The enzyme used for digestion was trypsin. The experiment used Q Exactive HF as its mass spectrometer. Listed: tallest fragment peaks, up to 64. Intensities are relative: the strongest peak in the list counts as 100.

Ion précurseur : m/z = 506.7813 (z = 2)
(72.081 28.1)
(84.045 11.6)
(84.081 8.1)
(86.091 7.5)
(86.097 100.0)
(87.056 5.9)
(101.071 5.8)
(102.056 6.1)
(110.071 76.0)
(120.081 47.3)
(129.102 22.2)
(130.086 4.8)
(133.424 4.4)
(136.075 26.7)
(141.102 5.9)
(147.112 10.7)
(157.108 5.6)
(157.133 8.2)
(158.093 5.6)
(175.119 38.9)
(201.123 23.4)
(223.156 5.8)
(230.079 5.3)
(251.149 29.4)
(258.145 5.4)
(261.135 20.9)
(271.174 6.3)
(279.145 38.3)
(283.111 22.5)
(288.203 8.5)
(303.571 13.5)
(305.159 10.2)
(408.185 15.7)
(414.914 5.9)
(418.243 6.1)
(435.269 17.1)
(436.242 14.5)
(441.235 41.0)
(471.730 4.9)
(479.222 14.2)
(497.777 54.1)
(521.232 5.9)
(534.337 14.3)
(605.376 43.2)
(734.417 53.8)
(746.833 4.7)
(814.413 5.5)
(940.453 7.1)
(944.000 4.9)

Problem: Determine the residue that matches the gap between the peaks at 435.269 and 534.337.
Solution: The gap amounts to 99.068; the matching residue is valine (V) at residue mass 99.068.

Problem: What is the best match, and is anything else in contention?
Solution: [+27.9949]-LHEAVFLR (very likely)

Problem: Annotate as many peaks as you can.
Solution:
72.081 Imm-V
84.045 Imm-E-H2O
86.097 Imm-L/I
102.056 Imm-E
110.071 Imm-H
120.081 Imm-F
157.108 y1-H2O
158.093 y1-NH3
175.119 y1
251.149 a2
261.135 b2-H2O
271.174 y2-NH3
279.145 b2
288.203 y2
408.185 b3
418.243 y3-NH3
435.269 y3
436.242 y7(2+)
479.222 b4
497.777 prec-H2O(2+)
534.337 y4
605.376 y5
734.417 y6

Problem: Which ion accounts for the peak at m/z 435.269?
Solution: That peak, m/z 435.269, is y3: the last 3 residues (FLR), charge 1+.

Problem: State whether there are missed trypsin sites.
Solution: Count: 0.